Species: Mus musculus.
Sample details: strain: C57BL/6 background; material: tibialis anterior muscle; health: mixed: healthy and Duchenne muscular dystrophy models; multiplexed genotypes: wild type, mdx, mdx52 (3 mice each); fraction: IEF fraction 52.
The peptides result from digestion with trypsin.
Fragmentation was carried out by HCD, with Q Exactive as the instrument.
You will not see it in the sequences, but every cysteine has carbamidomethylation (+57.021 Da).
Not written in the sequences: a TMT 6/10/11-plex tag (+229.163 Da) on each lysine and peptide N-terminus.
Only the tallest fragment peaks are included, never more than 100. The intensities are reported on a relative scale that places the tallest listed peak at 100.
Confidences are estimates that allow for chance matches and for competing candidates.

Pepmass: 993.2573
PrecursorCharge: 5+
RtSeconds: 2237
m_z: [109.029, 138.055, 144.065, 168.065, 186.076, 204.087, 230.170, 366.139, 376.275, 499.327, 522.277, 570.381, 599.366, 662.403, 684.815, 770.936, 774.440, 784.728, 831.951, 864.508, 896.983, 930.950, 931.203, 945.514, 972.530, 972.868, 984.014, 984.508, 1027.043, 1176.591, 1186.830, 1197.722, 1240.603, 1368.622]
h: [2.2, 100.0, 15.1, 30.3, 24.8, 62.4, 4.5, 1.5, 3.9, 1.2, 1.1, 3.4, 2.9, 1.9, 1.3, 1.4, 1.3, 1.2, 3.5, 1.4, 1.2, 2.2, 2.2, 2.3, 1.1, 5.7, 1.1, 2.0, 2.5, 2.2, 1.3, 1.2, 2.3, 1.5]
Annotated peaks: no ion series assigned
Sequence: no confident match